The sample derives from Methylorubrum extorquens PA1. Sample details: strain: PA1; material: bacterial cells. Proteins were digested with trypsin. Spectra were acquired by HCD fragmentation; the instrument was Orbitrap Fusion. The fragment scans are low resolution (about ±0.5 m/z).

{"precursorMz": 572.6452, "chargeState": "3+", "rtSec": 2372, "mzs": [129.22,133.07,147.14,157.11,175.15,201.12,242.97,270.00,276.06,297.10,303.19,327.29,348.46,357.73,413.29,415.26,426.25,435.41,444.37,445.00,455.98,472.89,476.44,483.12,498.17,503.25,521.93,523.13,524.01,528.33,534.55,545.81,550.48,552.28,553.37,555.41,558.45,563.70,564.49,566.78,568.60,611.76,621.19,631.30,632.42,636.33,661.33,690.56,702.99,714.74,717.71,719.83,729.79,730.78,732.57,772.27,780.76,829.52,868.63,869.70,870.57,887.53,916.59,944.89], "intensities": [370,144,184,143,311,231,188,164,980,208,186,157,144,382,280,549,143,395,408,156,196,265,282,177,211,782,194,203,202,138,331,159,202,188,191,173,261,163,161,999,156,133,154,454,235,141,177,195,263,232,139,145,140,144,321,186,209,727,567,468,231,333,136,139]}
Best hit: [Carbamyl]-IYRPAKDPTQSGLAR, 0.80
Observed mass: 1714.914 Da
Identified fragments: 175.15 [y_1] | 503.25 [y_5] | 631.30 [y_6] | 732.57 [y_7] | 829.52 [y_8] | 415.26 [y_8^2] | 472.89 [y_9^2] | 621.19 [y_12^2] | 780.76 [y_14^2] | 157.11 [b_1] | 476.44 [b_3] | 887.53 [b_7] | 444.37 [b_7^2] | 555.41 [b_4-18] | 435.41 [b_7-18^2] | 534.55 [b_9-18^2] | 129.22 [a_1] | 566.78 [parent-18^3] | 632.42 [y_6+i]